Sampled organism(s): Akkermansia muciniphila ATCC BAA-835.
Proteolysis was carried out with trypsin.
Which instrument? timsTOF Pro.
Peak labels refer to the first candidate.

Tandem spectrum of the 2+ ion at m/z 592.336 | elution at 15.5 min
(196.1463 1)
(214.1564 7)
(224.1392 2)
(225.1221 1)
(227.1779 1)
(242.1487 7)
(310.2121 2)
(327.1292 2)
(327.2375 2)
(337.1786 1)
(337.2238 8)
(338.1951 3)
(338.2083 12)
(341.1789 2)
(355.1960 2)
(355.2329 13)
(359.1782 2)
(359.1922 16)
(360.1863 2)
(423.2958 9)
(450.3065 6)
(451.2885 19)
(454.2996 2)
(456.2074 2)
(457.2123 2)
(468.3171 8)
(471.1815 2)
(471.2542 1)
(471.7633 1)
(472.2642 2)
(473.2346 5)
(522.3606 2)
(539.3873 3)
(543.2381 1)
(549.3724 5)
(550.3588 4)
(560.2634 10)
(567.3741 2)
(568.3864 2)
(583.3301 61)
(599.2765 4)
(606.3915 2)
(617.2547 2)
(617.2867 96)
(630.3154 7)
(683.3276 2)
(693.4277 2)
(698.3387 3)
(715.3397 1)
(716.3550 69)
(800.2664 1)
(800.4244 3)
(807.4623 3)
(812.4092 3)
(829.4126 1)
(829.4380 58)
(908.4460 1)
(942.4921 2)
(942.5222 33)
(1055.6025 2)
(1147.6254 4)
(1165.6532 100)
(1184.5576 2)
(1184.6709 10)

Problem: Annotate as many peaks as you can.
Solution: y3 (359.1922) | y4 (473.2346) | y5 (560.2634) | y6 (617.2867) | y7 (716.3550) | y8 (829.4380) | y9 (942.5222) | y9++ (471.7633) | y10 (1055.6025) | b2 (242.1487) | b3 (355.2329) | b4 (468.3171) | y3-H2O (341.1789) | y4-NH3 (456.2074) | y5-NH3 (543.2381) | y6-H2O (599.2765) | y7-H2O (698.3387) | y8-NH3 (812.4092) | b2-H2O (224.1392) | b2-NH3 (225.1221) | b3-H2O (337.2238) | b3-NH3 (338.2083) | b4-H2O (450.3065) | b4-NH3 (451.2885) | b5-H2O (549.3724) | b5-NH3 (550.3588) | b6-H2O (606.3915) | b7-H2O (693.4277) | b8-H2O (807.4623) | a2 (214.1564) | a3 (327.2375) | prec-H2O++ (583.3301) | int. NPD (327.1292)

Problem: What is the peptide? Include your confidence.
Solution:
* QLILVGSNPDK (0.99)